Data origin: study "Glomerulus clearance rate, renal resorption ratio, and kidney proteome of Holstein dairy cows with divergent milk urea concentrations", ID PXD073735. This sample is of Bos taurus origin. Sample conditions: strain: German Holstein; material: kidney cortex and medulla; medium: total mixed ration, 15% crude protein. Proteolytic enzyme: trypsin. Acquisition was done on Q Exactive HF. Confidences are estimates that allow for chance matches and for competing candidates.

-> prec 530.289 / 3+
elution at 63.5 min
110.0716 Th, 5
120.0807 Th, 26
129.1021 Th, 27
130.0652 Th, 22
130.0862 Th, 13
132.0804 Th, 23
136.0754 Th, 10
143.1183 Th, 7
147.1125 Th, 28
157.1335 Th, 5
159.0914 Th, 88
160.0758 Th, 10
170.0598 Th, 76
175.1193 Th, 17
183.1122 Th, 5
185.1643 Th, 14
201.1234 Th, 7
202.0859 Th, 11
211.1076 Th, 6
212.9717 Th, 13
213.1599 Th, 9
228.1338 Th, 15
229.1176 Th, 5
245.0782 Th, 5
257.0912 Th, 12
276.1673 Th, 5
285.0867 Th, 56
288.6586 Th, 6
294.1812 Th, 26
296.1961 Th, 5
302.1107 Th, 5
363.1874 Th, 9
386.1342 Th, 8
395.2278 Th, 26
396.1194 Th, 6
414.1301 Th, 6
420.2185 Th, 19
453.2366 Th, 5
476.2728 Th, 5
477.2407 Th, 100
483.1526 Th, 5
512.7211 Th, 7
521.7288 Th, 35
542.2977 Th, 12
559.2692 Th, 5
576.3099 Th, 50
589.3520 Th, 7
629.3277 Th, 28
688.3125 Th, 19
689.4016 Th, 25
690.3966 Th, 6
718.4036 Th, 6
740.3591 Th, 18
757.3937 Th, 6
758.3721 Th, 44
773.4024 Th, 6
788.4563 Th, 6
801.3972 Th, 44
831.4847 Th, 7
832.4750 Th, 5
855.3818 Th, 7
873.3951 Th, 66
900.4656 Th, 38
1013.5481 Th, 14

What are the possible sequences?
KSDIDEIVLVGGSTR, confident

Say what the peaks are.
175.1193 (y1) | 276.1673 (y2) | 420.2185 (y4) | 477.2407 (y5) | 576.3099 (y6) | 288.6586 (y6^2) | 788.4563 (y8) | 559.2692 (b5) | 688.3125 (b6) | 801.3972 (b7) | 900.4656 (b8) | 1013.5481 (b9) | 773.4024 (a7)